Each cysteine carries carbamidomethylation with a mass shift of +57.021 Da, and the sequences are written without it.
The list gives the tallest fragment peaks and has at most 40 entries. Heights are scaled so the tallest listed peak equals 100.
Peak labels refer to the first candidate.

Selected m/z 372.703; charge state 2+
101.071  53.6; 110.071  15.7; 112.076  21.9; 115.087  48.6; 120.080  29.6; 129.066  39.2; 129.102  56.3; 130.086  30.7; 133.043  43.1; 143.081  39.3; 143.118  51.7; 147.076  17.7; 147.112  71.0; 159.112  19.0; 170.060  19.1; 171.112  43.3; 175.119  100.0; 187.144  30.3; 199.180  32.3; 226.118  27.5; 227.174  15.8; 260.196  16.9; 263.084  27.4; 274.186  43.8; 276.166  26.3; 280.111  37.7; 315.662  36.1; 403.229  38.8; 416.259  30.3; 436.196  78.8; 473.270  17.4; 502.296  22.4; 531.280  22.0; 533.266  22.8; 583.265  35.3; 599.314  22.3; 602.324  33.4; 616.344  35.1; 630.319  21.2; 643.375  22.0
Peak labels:
101.071	a2
129.066	b2
175.119	y1
274.186	y2
403.229	y3
502.296	y4
599.314	y5-NH3
616.344	y5
Candidate peptides: {"GANVEVR": "probable, 90%", "AAADAGIR": "unlikely, 10%"}
Elemental formula: C30H53N11O11; Share of listed intensity explained: 25%

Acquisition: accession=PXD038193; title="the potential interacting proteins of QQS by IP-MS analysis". Organism(s): Arabidopsis thaliana. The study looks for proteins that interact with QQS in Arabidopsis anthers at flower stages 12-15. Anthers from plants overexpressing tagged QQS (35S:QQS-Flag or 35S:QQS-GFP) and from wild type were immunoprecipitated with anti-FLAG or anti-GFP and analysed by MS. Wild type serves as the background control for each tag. Conditions of this sample: material: anthers; time: flower stage 12-15; genotype: wild type; extract: anti-FLAG immunoprecipitation. Proteins were proteolysed with trypsin. MS2 spectra: HCD, acquired on LTQ.